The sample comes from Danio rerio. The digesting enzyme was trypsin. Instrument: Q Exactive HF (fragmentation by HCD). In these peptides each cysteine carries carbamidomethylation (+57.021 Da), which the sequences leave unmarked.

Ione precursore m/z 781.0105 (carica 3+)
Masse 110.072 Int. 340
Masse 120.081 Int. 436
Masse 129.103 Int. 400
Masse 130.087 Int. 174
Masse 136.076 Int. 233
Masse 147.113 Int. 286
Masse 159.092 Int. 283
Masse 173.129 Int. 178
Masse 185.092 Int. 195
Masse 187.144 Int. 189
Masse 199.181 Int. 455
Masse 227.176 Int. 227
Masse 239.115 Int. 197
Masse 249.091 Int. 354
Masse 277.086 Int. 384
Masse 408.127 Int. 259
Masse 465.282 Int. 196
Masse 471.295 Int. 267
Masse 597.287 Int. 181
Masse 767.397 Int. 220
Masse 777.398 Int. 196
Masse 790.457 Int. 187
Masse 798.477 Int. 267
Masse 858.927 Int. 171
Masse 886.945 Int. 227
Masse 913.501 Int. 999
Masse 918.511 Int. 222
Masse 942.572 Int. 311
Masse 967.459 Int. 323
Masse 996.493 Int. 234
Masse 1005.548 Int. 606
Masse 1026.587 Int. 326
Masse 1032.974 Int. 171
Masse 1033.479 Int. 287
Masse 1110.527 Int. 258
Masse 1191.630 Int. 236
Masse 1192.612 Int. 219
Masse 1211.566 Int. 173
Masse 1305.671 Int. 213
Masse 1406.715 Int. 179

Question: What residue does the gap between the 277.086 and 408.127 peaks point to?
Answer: Difference 131.041, in line with methionine (M) (residue mass 131.040).

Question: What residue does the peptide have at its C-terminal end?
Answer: Residue: lysine (K).

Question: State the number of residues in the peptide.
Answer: It has 19 residues.

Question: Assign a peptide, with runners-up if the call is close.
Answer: M[+15.9949]EMGCYFTNWSQYRPGIGK 0.99

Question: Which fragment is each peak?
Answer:
* 120.081 = immonium F
* 129.103 = y1-H2O
* 130.087 = y1-NH3
* 136.076 = immonium Y
* 147.113 = y1
* 159.092 = immonium W
* 249.091 = a2
* 277.086 = b2
* 408.127 = b3
* 471.295 = y5
* 777.398 = y13(2+)
* 790.457 = y7
* 858.927 = y14(2+)
* 918.511 = y8
* 967.459 = y16(2+)
* 1005.548 = y9
* 1032.974 = y17(2+)
* 1033.479 = y17(2+) isotope
* 1191.630 = y10
* 1305.671 = y11
* 1406.715 = y12

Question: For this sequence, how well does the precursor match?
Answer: The error is -1.2 ppm, given a calculated m/z of 781.0115.

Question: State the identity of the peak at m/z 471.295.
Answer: The ion observed at m/z 471.295 is y5. It represents the last 5 residues (PGIGK), charge 1+.

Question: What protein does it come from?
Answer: chitinase (chia.2, Q6P006), residues 21 to 39.